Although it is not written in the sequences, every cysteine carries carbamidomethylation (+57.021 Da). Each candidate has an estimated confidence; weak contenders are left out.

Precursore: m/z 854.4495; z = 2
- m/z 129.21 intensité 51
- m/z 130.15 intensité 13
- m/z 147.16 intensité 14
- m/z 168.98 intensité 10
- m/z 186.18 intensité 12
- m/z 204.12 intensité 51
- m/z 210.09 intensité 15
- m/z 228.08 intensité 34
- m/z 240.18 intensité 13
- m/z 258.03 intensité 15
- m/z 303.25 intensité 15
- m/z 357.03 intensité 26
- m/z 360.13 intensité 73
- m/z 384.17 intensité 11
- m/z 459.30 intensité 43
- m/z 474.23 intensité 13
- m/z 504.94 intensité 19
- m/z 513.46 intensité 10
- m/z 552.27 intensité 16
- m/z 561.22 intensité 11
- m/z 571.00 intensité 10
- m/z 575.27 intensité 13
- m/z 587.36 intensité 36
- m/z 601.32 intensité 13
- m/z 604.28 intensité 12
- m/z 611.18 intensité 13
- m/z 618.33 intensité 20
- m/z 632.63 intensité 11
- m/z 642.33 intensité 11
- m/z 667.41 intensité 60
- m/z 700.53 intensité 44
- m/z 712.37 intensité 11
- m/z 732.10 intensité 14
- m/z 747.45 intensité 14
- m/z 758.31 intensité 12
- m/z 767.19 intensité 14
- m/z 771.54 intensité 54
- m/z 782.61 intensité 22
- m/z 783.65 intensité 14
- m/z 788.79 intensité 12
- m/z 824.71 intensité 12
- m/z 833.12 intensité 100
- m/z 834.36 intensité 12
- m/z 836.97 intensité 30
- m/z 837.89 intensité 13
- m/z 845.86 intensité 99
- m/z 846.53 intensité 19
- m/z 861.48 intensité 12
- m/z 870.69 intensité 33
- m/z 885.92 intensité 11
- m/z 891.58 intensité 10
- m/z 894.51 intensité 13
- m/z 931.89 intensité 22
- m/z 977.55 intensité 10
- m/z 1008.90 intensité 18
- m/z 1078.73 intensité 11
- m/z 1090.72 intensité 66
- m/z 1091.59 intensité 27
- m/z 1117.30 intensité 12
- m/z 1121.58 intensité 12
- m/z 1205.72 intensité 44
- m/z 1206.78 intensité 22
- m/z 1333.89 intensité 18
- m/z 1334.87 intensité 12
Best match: (carb)-TTEKDGYVALQVGVGK
Match confidence: 0.80
Competing matches: nothing close
Observed mass: 1706.884 Da
Peak annotations:
- m/z 129.21 intensité 51 [y1-18]
- m/z 130.15 intensité 13 [?]
- m/z 147.16 intensité 14 [y1]
- m/z 168.98 intensité 10 [?]
- m/z 186.18 intensité 12 [y2-18]
- m/z 204.12 intensité 51 [y2]
- m/z 210.09 intensité 15 [?]
- m/z 228.08 intensité 34 [b2-18]
- m/z 240.18 intensité 13 [?]
- m/z 258.03 intensité 15 [?]
- m/z 303.25 intensité 15 [y3]
- m/z 357.03 intensité 26 [?]
- m/z 360.13 intensité 73 [y4]
- m/z 384.17 intensité 11 [?]
- m/z 459.30 intensité 43 [y5]
- m/z 474.23 intensité 13 [?]
- m/z 504.94 intensité 19 [b9(2+)]
- m/z 513.46 intensité 10 [?]
- m/z 552.27 intensité 16 [?]
- m/z 561.22 intensité 11 [?]
- m/z 571.00 intensité 10 [?]
- m/z 575.27 intensité 13 [?]
- m/z 587.36 intensité 36 [y6]
- m/z 601.32 intensité 13 [b5-17]
- m/z 604.28 intensité 12 [?]
- m/z 611.18 intensité 13 [?]
- m/z 618.33 intensité 20 [b5]
- m/z 632.63 intensité 11 [?]
- m/z 642.33 intensité 11 [?]
- m/z 667.41 intensité 60 [y13(2+)]
- m/z 700.53 intensité 44 [y7]
- m/z 712.37 intensité 11 [?]
- m/z 732.10 intensité 14 [y14(2+)]
- m/z 747.45 intensité 14 [?]
- m/z 758.31 intensité 12 [?]
- m/z 767.19 intensité 14 [?]
- m/z 771.54 intensité 54 [y8]
- m/z 782.61 intensité 22 [y15(2+)]
- m/z 783.65 intensité 14 [?]
- m/z 788.79 intensité 12 [?]
- m/z 824.71 intensité 12 [?]
- m/z 833.12 intensité 100 [?]
- m/z 834.36 intensité 12 [?]
- m/z 836.97 intensité 30 [?]
- m/z 837.89 intensité 13 [?]
- m/z 845.86 intensité 99 [precursor-18(2+)]
- m/z 846.53 intensité 19 [?]
- m/z 861.48 intensité 12 [?]
- m/z 870.69 intensité 33 [y9]
- m/z 885.92 intensité 11 [?]
- m/z 891.58 intensité 10 [?]
- m/z 894.51 intensité 13 [?]
- m/z 931.89 intensité 22 [?]
- m/z 977.55 intensité 10 [?]
- m/z 1008.90 intensité 18 [?]
- m/z 1078.73 intensité 11 [?]
- m/z 1090.72 intensité 66 [y11]
- m/z 1091.59 intensité 27 [y11 iso1]
- m/z 1117.30 intensité 12 [?]
- m/z 1121.58 intensité 12 [b10]
- m/z 1205.72 intensité 44 [y12]
- m/z 1206.78 intensité 22 [y12 iso1]
- m/z 1333.89 intensité 18 [y13]
- m/z 1334.87 intensité 12 [y13 iso1]

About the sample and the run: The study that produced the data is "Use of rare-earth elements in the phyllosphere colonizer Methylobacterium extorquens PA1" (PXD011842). Sampled organism(s): Methylorubrum extorquens PA1. Sample conditions: strain: PA1; material: bacterial cells. Digested with trypsin. Fragmentation by HCD; spectra measured on Orbitrap Fusion. The fragment scans are low resolution (about ±0.5 m/z).